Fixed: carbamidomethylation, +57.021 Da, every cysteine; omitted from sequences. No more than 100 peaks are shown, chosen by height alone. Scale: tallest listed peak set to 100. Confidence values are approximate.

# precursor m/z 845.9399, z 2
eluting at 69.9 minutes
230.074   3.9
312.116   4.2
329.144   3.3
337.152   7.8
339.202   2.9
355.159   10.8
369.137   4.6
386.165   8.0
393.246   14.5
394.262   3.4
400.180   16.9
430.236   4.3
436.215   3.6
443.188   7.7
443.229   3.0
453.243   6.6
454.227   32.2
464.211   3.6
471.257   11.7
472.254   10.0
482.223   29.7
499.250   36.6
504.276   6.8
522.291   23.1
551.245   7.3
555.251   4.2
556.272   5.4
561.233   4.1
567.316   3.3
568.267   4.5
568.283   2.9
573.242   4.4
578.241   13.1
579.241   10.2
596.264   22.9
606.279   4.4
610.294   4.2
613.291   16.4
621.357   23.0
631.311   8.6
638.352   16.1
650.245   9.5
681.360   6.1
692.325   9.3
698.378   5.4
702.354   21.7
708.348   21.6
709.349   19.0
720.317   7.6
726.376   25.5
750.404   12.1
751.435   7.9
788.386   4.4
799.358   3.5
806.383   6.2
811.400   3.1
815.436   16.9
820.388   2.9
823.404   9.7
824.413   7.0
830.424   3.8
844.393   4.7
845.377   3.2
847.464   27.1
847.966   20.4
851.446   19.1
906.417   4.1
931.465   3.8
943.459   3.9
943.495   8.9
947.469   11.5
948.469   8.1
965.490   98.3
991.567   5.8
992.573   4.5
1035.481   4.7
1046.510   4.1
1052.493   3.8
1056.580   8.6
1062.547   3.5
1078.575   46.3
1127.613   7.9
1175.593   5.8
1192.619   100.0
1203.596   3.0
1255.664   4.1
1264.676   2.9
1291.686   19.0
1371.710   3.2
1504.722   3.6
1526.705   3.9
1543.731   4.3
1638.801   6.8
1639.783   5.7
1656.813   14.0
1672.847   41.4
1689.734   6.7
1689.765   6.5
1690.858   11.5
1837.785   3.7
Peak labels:
y3+: 393.246
y4+: 522.291
y5+: 621.357
y6+: 750.404
y7+: 851.446
y8+: 965.490
y9+: 1078.575
y10+: 1192.619
y11+: 1291.686
b4+: 400.180
b5+: 499.250
b6+: 613.291
b7+: 726.376
y4-H2O+: 504.276
y10-NH3+: 1175.593
b5-NH3+: 482.223
b6-NH3+: 596.264
b10-H2O+: 1052.493
a5+: 471.257
a7+: 698.378
precursor+: 1690.858
DNV internal: 329.144
DNVN internal: 443.188
Suggested sequence: GLDNVNINTEVEFVK [99%]
Modifications: none | Elemental formula: C74H119N19O26 | Calculated monoisotopic mass: 1689.8574 Da | Precursor error: +4.7 ppm | Explained intensity: 48% | Backbone bonds with an ion: 9 of 14 | Order not fixed by the main ion series: G1-N4, F13-K15

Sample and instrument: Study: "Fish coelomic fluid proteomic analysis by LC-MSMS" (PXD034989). Protease used: trypsin. Mass spectrometer used: timsTOF Pro.